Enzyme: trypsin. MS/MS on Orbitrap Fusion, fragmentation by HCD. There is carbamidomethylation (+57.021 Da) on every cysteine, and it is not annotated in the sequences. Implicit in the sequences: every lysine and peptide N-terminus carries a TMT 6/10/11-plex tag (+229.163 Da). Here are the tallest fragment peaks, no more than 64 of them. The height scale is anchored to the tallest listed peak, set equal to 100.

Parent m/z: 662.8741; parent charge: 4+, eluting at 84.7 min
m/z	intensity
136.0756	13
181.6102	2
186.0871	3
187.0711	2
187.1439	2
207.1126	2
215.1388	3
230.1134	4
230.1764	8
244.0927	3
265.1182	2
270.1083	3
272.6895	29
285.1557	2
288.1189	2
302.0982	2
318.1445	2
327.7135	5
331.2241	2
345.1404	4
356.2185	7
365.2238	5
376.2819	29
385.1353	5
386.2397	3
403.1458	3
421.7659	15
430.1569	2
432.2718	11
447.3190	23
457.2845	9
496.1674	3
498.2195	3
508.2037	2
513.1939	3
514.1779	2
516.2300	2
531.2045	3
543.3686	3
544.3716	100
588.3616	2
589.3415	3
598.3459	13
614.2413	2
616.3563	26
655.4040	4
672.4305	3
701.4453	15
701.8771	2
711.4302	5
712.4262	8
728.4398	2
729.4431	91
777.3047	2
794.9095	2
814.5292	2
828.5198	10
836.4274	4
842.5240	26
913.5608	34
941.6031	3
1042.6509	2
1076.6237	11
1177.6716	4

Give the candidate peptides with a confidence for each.
TTPSIIAYTQDGETLVGQPAK
How sure: very high, 99%

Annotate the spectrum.
- y1, 376.2819
- y2, 447.3190
- y3, 544.3716
- y3 2+, 272.6895
- y4, 672.4305
- y5 2+, 365.2238
- y6, 828.5198
- y7, 941.6031
- y8, 1042.6509
- b1, 331.2241
- b2, 432.2718
- b4, 616.3563
- b5, 729.4431
- b6, 842.5240
- b7, 913.5608
- b8, 1076.6237
- b9, 1177.6716
- y4-NH3, 655.4040
- y5-NH3, 712.4262
- b4-H2O, 598.3459
- b5-H2O, 711.4302
- a4, 588.3616
- a5, 701.4453
- a6, 814.5292
- GQ internal, 186.0871
- GE internal, 187.0711
- TL-CO internal, 187.1439
- TL internal, 215.1388
- TQ internal, 230.1134
- QD internal, 244.0927
- immonium Y, 136.0756

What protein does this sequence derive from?
Chaperone protein DnaK (dnaK, P0A6Z0), residues 35 to 55.

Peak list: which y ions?
y1, y2, y3, y4, y5, y6, y7 and y8.